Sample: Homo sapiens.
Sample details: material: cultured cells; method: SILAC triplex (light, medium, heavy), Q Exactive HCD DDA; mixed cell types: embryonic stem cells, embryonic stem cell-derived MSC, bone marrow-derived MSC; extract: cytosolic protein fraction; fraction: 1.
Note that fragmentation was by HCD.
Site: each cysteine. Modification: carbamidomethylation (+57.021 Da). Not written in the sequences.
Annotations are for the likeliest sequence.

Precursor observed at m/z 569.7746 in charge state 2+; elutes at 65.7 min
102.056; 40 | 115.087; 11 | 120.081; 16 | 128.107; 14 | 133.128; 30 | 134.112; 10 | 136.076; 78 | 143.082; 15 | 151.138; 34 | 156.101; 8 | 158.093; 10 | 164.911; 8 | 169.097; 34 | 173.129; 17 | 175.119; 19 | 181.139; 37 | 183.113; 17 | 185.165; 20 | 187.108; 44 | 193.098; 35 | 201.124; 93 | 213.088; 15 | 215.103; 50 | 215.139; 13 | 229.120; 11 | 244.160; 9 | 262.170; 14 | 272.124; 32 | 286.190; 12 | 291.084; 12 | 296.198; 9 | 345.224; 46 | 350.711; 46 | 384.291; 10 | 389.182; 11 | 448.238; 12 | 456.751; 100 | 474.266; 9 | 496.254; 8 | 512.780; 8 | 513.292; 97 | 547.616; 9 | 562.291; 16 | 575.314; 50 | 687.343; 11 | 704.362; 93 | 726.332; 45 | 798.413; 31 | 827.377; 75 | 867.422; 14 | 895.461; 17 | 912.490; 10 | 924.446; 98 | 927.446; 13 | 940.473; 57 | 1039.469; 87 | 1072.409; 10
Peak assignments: y1 +R = 175.119 | y3 +GI = 345.224 | y4 +E = 474.266 | y5 +T = 575.314 | y6 +E = 704.362 | y7 +Y = 867.422 | y8 +G = 924.446 | y9 +D = 1039.469 | b2 +VD = 215.103 | b3 +G = 272.124 | y1-NH3 = 158.093 | a2 = 187.108 | imm(E) = 102.056 | imm(Y) = 136.076
What it could be:
* VDGYETEGIR | very strong
Chemical formula: C48H75N13O19
Calculated monoisotopic mass: 1137.5302 Da
Precursor mass error: +3.9 ppm
Protein match: DNA replication licensing factor MCM6 (MCM6, Q14566)
Protein positions: 273-282
Protein's organism: Homo sapiens
Observed mass: 1137.535 Da
Stretches of unproven order: G8-I9